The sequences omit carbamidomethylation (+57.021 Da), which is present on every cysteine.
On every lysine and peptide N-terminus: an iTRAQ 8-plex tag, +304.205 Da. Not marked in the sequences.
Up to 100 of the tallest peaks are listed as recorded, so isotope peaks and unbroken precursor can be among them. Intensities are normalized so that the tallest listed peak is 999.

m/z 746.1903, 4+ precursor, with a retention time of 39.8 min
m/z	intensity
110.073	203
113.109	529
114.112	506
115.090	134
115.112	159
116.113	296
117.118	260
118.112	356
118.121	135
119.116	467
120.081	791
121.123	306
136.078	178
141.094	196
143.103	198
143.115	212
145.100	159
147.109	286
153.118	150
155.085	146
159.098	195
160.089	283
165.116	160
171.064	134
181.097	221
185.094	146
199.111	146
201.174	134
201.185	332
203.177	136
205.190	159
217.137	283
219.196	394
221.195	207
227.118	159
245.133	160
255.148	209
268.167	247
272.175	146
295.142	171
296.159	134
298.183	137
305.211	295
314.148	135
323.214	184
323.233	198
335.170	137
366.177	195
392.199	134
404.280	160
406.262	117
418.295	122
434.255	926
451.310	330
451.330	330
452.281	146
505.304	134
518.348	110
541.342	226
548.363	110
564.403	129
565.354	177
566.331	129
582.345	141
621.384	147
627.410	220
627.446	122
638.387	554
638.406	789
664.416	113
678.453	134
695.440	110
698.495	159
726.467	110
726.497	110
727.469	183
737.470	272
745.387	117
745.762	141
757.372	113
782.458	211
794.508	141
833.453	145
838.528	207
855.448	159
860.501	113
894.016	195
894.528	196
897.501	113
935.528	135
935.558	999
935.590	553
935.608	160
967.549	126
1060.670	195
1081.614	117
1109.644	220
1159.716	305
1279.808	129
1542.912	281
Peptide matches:
1. EPPKVPQSAPFFIPTVPGLVPR | very strong
Modified residues: only the fixed ones
Monoisotopic mass: 2980.7364 Da
Precursor mass error: -1.4 ppm
Matched intensity: 39%
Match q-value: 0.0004
From protein: WD repeat domain 36 (Wdr36, Q3TAQ9)
Position in protein: 727-748
Peak labels: 272.18 = y2+ | 541.34 = y5+ | 638.41 = y6+ | 737.47 = y7+ | 838.53 = y8+ | 935.56 = y9+ | 434.26 = b1+ | 1060.67 = b4+ | 1159.72 = b5+ | 1542.91 = b9+ | 894.02 = b11++ | 967.55 = b12++ | 255.15 = y2-NH3+ | 621.38 = y6-NH3+ | 406.26 = a1+ | 268.17 = PGL internal | 392.20 = PFF internal | 627.41 = PPK internal | 305.21 = tag ion | 113.11 = tag reporter | 114.11 = tag reporter | 115.11 = tag reporter | 116.11 = tag reporter | 117.12 = tag reporter | 118.11 = tag reporter | 118.12 = tag reporter | 119.12 = tag reporter

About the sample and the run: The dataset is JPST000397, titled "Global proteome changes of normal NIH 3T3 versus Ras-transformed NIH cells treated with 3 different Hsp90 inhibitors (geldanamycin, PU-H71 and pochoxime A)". This sample is of Mus musculus origin. Recorded for this sample: material: cultured fibroblast cells; time: 24 h treatment; medium: DMEM with 10% fetal bovine serum; mixed in run: normal NIH-3T3 and Ras-transformed NIH-3T3 cells treated with vehicle (DMSO), geldanamycin, PU-H71 or pochoxime A. The protease here was trypsin. Source instrument: TripleTOF 5600.